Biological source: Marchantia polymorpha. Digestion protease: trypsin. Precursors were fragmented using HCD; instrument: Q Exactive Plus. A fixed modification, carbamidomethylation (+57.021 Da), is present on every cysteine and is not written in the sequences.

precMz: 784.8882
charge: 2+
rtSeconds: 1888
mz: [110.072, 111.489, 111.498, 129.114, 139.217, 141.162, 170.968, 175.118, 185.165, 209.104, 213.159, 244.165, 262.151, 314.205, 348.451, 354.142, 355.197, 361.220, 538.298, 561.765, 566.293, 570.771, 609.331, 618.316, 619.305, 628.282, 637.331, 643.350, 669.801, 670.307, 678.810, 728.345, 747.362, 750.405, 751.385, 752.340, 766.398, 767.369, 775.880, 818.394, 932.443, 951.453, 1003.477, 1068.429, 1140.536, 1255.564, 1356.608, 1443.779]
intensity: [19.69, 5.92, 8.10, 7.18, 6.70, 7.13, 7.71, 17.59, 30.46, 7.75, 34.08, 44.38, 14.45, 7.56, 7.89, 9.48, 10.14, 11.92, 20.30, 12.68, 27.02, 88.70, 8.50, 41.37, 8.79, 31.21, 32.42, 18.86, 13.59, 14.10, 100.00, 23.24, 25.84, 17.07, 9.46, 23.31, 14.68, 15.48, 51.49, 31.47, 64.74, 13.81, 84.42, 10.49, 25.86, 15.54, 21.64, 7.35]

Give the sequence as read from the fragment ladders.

The precursor, m/z 784.8882 with charge state 2+, has neutral mass 1567.762 Da.

For the y series, read from the C-terminus and start from water plus a proton (19.018):
y1 175.118: +156.100 = R
y2 262.151: +87.033 = S
y3 361.220: +99.069 = V
y? 618.316: +257.096 = tentatively C(+57.02) + P, or E + Q, order unknown
y? 747.362: +129.046 = E
y? 818.394: +71.032 = A
y? 932.443: +114.049 = N
y? 1003.477: +71.034 = A
y? 1140.536: +137.059 = H
y? 1255.564: +115.028 = D
y? 1356.608: +101.044 = T
Final y -> MH+: 212.16 = tentatively L/I + V, order unknown

In the b series, reading runs from the N-terminus and begins at a proton (1.007):
b2 213.159: +212.152 = tentatively L/I + V, order unknown
b3 314.205: +101.046 = T
b5 566.293: +252.088 = tentatively D + H, order unknown
b6 637.331: +71.038 = A
b? 951.453: +314.122 = tentatively Q + W, order unknown

Result: [gap 212.152]TDHANAE[gap 257.096]VSR, incomplete where a mass is shown.

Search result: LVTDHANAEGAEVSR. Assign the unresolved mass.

212.152 = LV (calculated 212.152)
257.096 = GAE (calculated 257.101)
The peptide's calculated mass is 1567.759 Da.

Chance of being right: 99%
Annotation:
* 110.072 = imm(H)
* 129.114 = imm(R)
* 175.118 = y1
* 185.165 = a2
* 209.104 = HA internal
* 213.159 = b2
* 262.151 = y2
* 314.205 = b3
* 354.142 = TDH internal
* 361.220 = y3
* 538.298 = a5
* 561.765 = y11-H2O^2
* 566.293 = b5
* 570.771 = y11^2
* 609.331 = a6
* 618.316 = y6
* 628.282 = y12^2
* 637.331 = b6
* 669.801 = y13-H2O^2
* 670.307 = y13-H2O^2 13C
* 678.810 = y13^2
* 728.345 = y14^2
* 747.362 = y7
* 775.880 = precursor-H2O^2
* 818.394 = y8
* 932.443 = y9
* 951.453 = b9
* 1003.477 = y10
* 1140.536 = y11
* 1255.564 = y12
* 1356.608 = y13